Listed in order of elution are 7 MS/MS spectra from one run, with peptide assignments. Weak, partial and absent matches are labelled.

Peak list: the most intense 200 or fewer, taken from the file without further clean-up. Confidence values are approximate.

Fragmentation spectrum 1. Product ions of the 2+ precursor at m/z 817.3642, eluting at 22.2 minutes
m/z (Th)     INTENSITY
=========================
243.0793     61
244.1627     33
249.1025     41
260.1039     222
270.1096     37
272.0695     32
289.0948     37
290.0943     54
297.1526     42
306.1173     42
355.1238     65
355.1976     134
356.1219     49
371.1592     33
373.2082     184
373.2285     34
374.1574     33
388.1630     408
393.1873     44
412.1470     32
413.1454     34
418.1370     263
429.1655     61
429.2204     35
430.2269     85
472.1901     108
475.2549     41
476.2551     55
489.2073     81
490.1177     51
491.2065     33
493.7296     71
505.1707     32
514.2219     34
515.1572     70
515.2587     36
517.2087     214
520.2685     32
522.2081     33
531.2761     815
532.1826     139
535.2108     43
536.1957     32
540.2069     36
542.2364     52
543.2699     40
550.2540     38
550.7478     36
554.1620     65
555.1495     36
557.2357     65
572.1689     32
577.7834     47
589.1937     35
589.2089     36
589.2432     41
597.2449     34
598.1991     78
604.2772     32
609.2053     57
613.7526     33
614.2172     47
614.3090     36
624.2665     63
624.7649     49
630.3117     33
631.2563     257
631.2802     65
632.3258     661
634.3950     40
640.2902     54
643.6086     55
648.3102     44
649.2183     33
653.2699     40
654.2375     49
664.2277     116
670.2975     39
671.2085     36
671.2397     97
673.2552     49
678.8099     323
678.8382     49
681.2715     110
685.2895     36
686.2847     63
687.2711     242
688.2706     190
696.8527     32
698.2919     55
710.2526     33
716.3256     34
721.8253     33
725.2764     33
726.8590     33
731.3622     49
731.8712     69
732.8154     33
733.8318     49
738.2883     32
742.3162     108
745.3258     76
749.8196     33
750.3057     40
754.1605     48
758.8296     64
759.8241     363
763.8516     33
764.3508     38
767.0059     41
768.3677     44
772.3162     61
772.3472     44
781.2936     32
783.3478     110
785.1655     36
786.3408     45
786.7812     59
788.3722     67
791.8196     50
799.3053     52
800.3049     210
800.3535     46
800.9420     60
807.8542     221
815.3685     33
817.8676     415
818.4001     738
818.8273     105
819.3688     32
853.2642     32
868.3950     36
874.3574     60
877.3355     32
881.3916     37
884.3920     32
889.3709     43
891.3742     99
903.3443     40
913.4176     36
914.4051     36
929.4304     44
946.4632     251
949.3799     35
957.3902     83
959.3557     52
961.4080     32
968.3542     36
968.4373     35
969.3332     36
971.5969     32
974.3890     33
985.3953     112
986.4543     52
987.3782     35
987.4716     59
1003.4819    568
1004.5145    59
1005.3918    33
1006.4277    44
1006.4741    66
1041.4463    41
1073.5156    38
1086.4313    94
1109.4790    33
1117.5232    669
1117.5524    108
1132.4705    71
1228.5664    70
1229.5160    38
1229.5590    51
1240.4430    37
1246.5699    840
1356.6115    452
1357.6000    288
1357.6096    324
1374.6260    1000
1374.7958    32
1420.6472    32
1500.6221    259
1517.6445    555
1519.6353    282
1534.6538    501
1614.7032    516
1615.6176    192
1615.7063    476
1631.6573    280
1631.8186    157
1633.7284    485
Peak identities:
- y2 +PK, 244.16
- y3 +E, 373.21
- y5 +GT, 531.28
- y6 +T, 632.33
- y8 +QW, 946.46
- y9 +G, 1003.48
- y10 +N, 1117.52
- y11 +E, 1246.57
- y12 +Q, 1374.63
- y13 +C[+57.0215], 1534.65
- b2 +VC[+57.0215], 260.10
- b3 +Q, 388.16
- b4 +E, 517.21
- b5 +N, 631.26
- y3-H2O, 355.20
- y6-H2O, 614.31
- y8-NH3, 929.43
- y9-NH3, 986.45
- y9-NH3++, 493.73
- y10-H2O++, 550.25
- y10-NH3++, 550.75
- y11-H2O, 1228.57
- y12-H2O, 1356.61
- y12-H2O++, 678.81
- y13-NH3, 1517.64
- y13-H2O++, 758.83
- b5-NH3, 614.22
- b6-NH3, 671.24
- b7-NH3, 799.31
- b9-NH3, 1086.43
- parent, 1633.73
- int. C[+57.0215]Q, 289.09
- int. C[+57.0215]QE, 418.14
- int. C[+57.0215]QEN, 532.18
- y11-H2O isotope, 1229.56
- y12-H2O isotope, 1357.61
Putative IDs:
* VC[+57.0215]QENGQWTGTEPK (prob. 0.99)
Modified residues: carbamidomethylation on C2; Residues the ladder does not order: Q7-W8, G10-T11, P13-K14

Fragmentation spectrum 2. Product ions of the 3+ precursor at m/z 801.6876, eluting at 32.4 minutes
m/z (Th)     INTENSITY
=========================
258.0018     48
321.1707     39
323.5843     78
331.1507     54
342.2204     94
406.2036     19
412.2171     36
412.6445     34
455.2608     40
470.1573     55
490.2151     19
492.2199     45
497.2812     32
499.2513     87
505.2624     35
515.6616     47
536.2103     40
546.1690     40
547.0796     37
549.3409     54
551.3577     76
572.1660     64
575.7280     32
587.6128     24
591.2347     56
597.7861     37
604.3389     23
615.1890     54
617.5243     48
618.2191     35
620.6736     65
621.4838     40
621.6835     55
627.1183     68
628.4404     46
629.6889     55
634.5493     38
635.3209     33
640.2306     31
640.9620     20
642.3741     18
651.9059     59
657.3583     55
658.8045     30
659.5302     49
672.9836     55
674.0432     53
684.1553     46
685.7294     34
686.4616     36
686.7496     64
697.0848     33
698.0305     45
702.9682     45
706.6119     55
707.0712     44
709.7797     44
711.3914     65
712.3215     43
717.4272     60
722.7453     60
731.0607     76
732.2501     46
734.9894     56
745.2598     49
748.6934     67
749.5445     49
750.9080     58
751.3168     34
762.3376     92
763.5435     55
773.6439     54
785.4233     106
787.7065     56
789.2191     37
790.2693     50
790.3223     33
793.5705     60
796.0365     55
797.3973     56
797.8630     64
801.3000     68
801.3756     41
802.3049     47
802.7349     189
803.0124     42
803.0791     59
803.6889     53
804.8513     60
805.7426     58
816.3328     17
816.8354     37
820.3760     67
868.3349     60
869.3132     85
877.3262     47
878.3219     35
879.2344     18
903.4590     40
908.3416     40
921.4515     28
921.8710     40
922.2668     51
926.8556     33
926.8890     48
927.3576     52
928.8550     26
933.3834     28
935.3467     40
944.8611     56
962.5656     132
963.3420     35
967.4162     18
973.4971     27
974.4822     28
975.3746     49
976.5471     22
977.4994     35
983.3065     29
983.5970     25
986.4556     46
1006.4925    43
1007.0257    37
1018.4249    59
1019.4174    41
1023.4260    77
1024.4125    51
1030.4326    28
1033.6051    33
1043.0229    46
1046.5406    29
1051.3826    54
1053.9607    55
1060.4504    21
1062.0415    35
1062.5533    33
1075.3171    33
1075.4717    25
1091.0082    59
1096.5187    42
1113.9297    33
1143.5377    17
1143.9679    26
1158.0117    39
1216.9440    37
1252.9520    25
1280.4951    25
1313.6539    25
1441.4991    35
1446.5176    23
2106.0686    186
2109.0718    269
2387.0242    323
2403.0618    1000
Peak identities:
- y5, 551.36
- y9, 962.57
- y10 +A, 1033.61
- b4, 572.17
- b6 +GC[+57.0215], 789.22
- b8 +GH, 983.31
- b11++ +NC[+57.0215]I, 685.73
- b12 +A, 1441.50
- b15++ +PNT, 877.33
- b16++ +V, 926.86
- b17++ +P, 975.37
- b10-NH3++, 620.67
- b15-H2O++, 868.33
- b18-NH3++, 1023.43
- parent, 2403.06
- b16++ isotope, 927.36
Putative IDs:
* C[+57.0215]C[+57.0215]HNGC[+57.0215]GHNC[+57.0215]IAPNTVPIPPK (prob. 0.90)
Modified residues: carbamidomethylation on C1, carbamidomethylation on C2, carbamidomethylation on C6 and carbamidomethylation on C10; Residues the ladder does not order: C1-N4, G5-C6, G7-H8, N9-I11, P13-T15, I18-K21

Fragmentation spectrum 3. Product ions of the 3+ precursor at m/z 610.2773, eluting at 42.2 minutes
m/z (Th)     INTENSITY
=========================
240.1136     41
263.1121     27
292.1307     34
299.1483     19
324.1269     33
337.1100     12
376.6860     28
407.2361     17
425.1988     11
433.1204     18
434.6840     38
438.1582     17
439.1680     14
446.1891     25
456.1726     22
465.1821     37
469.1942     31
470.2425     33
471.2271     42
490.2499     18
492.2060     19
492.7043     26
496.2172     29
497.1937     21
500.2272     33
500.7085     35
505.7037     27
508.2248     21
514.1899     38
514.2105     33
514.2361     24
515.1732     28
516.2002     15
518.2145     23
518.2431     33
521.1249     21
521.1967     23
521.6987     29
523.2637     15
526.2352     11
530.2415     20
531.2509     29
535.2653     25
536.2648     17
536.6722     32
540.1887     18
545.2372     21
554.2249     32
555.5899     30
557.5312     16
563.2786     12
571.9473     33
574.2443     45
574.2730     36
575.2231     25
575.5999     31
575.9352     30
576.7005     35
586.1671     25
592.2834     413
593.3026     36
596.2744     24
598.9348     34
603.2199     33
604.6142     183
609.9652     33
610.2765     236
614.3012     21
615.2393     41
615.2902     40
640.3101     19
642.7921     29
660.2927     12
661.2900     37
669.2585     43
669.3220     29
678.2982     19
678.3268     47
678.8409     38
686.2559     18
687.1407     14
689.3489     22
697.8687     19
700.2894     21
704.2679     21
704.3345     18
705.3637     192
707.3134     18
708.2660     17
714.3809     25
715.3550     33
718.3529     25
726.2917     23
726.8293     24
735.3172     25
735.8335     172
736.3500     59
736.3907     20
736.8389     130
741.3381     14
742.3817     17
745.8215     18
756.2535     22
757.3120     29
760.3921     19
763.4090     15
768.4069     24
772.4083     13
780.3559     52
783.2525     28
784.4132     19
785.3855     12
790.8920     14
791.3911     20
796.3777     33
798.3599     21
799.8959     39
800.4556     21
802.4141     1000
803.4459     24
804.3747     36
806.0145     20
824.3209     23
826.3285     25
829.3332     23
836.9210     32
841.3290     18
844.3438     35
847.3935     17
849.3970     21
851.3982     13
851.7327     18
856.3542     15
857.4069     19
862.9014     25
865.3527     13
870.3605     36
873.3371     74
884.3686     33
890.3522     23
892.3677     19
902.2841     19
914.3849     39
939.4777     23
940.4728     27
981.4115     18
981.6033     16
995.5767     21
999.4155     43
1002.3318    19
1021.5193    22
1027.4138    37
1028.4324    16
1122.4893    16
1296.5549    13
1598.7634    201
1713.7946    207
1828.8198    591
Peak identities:
- y4, 535.27
- y5 +G, 592.28
- y6 +I, 705.36
- y7 +P, 802.41
- y8 +H, 939.48
- y8++, 470.24
- y9++ +W, 563.28
- y11++ +ET, 678.33
- y12++ +D, 735.83
- y13 +K, 1598.76
- y13++, 799.90
- y14 +D, 1713.79
- y14++, 857.41
- b5, 603.22
- b6 +T, 704.27
- b7 +W, 890.35
- b8 +H, 1027.41
- b8++, 514.21
- y4-NH3, 518.24
- y5-H2O, 574.27
- y7-H2O, 784.41
- y7-NH3, 785.39
- y11-H2O++, 669.32
- y12-H2O++, 726.83
- y13-H2O++, 790.89
- b4-H2O, 456.17
- b6-H2O, 686.26
- b7-NH3, 873.34
- b8-NH3++, 505.70
- b9-NH3++, 554.22
- b13-NH3++, 726.29
- a8, 999.42
- parent-NH3+++, 604.61
- parent+++, 610.28
- parent, 1828.82
- y4 isotope, 536.26
- y13-H2O++ isotope, 791.39
- y8 isotope, 940.47
Putative IDs:
* DDKDETWHPIGSSWR (prob. 0.99)
Modified residues: none; Residues the ladder does not order: S12-R15

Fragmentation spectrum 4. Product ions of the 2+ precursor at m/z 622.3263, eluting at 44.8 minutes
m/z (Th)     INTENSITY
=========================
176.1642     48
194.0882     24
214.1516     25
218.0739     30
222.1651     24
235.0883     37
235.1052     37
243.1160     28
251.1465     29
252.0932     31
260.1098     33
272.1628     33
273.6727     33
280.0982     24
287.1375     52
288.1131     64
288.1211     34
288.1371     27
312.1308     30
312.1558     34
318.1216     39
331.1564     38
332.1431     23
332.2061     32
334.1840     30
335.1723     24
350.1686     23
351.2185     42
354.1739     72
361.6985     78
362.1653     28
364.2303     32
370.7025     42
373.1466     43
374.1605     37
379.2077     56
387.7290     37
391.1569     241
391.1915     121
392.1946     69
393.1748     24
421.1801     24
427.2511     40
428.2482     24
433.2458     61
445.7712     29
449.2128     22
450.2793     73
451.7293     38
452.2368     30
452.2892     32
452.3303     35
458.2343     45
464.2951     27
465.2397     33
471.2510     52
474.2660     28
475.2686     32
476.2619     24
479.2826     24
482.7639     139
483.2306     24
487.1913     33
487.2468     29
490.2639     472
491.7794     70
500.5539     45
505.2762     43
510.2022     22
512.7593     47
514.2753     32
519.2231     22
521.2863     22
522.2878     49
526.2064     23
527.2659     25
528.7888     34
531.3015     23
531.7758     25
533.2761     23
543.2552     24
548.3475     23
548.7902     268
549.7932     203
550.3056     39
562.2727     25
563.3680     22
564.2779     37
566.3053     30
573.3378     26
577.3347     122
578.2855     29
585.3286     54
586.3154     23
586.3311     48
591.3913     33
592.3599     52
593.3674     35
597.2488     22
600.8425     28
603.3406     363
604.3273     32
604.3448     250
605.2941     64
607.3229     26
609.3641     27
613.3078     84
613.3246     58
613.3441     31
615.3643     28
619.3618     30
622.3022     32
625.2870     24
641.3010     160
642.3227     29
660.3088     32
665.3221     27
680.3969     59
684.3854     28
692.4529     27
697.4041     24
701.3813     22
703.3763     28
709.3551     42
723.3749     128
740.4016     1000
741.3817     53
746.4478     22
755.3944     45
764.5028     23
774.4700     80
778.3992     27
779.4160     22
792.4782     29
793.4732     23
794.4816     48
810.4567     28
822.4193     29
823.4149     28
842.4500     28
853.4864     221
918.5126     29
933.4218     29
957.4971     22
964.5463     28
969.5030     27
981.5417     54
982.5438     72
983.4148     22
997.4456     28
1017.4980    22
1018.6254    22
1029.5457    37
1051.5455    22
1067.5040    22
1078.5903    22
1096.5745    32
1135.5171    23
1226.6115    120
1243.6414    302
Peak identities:
- y3 +SER, 391.19
- y4 +V, 490.26
- y5 +I, 603.34
- y6 +H, 740.40
- y6++, 370.70
- y7 +L, 853.49
- y7++, 427.25
- y8 +Q, 981.54
- y9 +D, 1096.57
- y9++, 548.79
- b3 +FDQ, 391.16
- b5 +LH, 641.30
- y2-NH3, 287.14
- y3-NH3, 374.16
- y5-H2O, 585.33
- y5-NH3, 586.32
- y6-NH3, 723.37
- y6-H2O++, 361.70
- y8-NH3++, 482.76
- b3-H2O, 373.15
- b5-H2O++, 312.16
- a2, 235.11
- a5, 613.31
- parent-H2O++, 613.32
- parent, 1243.64
- int. LHI, 364.23
- int. QLH, 379.21
- y3 isotope, 392.19
- y5 isotope, 604.34
Putative IDs:
* FDQLHIVSER (prob. 0.99)
Modified residues: none; Residues the ladder does not order: S8-R10

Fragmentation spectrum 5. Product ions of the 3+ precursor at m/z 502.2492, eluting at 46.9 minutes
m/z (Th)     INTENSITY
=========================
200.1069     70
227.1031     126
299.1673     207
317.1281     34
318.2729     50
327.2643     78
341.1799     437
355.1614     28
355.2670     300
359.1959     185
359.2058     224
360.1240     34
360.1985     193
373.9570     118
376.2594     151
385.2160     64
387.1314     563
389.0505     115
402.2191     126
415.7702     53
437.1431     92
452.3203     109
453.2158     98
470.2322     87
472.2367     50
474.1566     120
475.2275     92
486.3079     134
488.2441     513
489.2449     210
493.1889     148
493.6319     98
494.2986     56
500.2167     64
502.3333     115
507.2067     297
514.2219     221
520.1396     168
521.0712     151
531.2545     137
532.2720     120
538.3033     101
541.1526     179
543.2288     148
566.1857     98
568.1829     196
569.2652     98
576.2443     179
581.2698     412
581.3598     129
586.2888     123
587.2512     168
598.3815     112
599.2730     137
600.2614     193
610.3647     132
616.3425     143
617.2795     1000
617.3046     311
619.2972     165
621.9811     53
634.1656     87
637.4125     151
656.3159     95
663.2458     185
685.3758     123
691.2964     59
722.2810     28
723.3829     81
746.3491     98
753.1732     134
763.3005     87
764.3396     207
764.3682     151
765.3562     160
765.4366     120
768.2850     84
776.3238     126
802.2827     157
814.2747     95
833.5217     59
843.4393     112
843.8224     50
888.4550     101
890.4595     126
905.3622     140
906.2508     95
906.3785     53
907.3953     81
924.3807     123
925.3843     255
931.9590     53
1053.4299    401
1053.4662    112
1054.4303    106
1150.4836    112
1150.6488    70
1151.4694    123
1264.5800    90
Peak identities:
- y3 +PSR, 359.21
- y4 +E, 488.24
- y5 +E, 617.28
- y6 +F, 764.37
- y7 +C[+57.0215], 924.38
- y8 +E, 1053.43
- y9 +P, 1150.48
- b3 +LKI, 355.27
- b4 +P, 452.32
- b5 +E, 581.36
- b7 +C[+57.0215]F, 888.46
- y4-H2O, 470.23
- y5-H2O, 599.27
- y5-NH3, 600.26
- y6-H2O, 746.35
- y7-H2O, 906.38
- b6-H2O, 723.38
- int. PEC[+57.0215], 387.13
- int. EC[+57.0215]F, 437.14
- int. IPEC[+57.0215], 500.22
- int. EC[+57.0215]FE, 566.19
- y4 isotope, 489.24
- y8 isotope, 1054.43
Putative IDs:
* LKIPEC[+57.0215]FEEPSR (prob. 0.90)
Modified residues: carbamidomethylation on C6; Residues the ladder does not order: L1-I3, P10-R12

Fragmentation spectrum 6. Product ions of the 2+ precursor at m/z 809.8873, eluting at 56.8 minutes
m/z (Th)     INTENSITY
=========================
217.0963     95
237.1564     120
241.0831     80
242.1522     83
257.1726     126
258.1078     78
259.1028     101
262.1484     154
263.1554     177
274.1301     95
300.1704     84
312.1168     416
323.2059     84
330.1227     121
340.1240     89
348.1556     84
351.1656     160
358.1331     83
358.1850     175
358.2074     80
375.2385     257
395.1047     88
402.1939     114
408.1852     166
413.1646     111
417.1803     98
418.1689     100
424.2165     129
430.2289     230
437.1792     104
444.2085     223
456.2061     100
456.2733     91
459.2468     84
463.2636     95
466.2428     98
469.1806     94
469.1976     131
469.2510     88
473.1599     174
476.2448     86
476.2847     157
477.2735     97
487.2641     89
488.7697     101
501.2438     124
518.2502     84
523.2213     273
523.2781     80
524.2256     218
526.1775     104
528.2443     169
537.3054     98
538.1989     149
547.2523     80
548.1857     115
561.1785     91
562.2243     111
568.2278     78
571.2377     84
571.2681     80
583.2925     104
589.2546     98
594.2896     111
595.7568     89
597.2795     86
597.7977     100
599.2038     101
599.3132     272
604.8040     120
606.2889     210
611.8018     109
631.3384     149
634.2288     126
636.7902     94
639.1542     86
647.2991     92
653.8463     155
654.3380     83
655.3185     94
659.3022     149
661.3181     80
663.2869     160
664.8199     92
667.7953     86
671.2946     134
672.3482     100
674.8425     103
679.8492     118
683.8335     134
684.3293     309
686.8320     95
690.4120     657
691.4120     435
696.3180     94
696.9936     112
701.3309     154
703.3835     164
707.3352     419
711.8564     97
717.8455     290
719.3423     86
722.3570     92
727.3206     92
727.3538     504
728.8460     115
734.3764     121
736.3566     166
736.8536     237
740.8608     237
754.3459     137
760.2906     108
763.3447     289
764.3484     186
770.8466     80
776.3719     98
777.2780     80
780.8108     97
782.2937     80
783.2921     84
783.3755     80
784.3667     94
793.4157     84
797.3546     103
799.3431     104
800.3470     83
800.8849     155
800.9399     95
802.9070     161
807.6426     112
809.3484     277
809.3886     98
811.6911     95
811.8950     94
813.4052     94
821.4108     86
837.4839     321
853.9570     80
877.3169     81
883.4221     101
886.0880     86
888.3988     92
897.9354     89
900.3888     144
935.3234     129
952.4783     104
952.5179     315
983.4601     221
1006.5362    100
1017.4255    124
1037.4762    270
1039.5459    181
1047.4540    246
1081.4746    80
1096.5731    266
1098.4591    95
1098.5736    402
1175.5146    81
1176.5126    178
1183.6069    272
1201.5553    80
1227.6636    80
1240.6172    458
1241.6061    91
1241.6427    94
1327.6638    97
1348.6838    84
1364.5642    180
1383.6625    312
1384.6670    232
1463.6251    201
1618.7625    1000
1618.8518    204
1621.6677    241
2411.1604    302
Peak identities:
- y2 +SR, 262.15
- y3 +I, 375.24
- y4 +T, 476.28
- y6 +TL, 690.41
- y7 +F, 837.48
- y8 +D, 952.52
- y9 +S, 1039.55
- y10 +G, 1096.57
- y11 +S, 1183.61
- y12 +G, 1240.62
- y13 +S, 1327.66
- y15++ +SG, 736.36
- b6, 523.22
- b9 +GSD, 782.29
- y3-NH3, 358.21
- y11-H2O++, 583.29
- y12-H2O++, 611.80
- y13-H2O++, 655.32
- y14-H2O++, 683.83
- y14-NH3++, 684.33
- y15-H2O++, 727.35
- b2-H2O, 217.10
- b5-H2O, 418.17
- b7-H2O, 562.22
- parent-H2O++, 800.88
- y6 isotope, 691.41
- y15++ isotope, 736.85
Putative IDs:
* FSGSGSGSDFTLTISR (prob. 0.99)
Modified residues: none; Residues the ladder does not order: S2-G3, T11-L12, S15-R16

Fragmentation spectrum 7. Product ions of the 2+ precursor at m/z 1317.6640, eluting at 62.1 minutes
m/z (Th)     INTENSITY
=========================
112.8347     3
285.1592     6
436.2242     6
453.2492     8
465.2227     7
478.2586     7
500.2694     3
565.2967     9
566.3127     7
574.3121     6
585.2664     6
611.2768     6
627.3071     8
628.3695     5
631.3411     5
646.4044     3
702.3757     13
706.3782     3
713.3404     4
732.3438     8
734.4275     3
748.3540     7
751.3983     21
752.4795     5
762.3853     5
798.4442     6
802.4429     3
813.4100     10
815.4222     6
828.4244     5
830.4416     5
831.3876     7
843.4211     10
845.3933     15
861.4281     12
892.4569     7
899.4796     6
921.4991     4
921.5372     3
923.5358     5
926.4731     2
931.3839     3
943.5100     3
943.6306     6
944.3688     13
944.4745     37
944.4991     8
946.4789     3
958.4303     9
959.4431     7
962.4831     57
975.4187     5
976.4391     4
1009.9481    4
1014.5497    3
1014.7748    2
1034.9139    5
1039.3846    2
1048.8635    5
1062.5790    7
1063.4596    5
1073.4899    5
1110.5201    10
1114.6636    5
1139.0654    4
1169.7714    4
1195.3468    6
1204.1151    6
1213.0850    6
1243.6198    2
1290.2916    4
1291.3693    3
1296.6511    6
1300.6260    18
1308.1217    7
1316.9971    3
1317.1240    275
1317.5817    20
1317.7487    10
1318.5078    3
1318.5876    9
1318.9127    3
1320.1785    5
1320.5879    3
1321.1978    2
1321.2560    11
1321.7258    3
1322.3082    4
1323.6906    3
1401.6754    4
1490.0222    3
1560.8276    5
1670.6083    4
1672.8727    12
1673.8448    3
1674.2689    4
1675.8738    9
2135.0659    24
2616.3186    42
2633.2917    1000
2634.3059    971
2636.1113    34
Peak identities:
- y4, 478.26
- y5 +S, 565.30
- y7 +SV, 751.40
- y10 +PTL, 1062.58
- y16, 1672.87
- y20, 2135.07
- b5, 500.27
- b7 +M[+15.9949]T, 748.35
- b8 +L, 861.43
- b9 +T, 962.48
- b12 +PPS, 1243.62
- y16-NH3++, 828.42
- b8-H2O, 843.42
- b9-H2O, 944.47
Putative IDs:
* VEATVM[+15.9949]TLTPPSSQNPTLSVSTTTR (prob. 0.60)

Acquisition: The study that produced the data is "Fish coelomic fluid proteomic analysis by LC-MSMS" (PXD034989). Peptides were generated by digestion with trypsin. Mass spectrometer: timsTOF Pro.